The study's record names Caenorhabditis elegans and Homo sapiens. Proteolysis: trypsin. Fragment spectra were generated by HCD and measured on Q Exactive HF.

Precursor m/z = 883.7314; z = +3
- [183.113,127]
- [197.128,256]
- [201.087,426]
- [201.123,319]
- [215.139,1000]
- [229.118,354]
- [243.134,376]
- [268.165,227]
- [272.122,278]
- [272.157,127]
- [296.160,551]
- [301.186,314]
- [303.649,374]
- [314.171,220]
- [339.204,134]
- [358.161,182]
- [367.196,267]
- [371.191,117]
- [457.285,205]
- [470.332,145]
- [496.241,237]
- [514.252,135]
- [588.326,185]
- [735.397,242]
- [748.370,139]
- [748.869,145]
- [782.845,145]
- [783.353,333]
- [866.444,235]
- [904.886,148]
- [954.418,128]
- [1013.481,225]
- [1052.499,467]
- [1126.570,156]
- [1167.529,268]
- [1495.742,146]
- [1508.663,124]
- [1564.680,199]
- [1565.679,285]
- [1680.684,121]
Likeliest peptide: ELAAEVEVQDGPN[+0.9840]EDGEMFMRPGK
Posterior probability: 75%
Runners-up: ELAAEVEVQ[+0.9840]DGPNEDGEMFMRPGK, 15%
From protein: Cytochrome c1, heme protein, mitochondrial (CYC1, P08574); Location: 147-170; Taxon: Homo sapiens; Observed mass: 2648.172 Da
Annotated peaks for the first candidate:
201.087  AE internal
201.123  EV-CO internal
215.139  a_2
229.118  EV internal
243.134  b_2
272.122  AAE internal
296.160  b_3-H2O
301.186  y_3
314.171  b_3
358.161  EVE internal
367.196  b_4-H2O
371.191  AAEV internal
457.285  y_4
496.241  b_5-H2O
514.252  b_5
588.326  y_5
735.397  y_6
783.353  y_14++
866.444  y_7
904.886  y_16++
954.418  y_17++
1052.499  y_9
1167.529  y_10
1508.663  y_13
1565.679  y_14
1680.684  y_15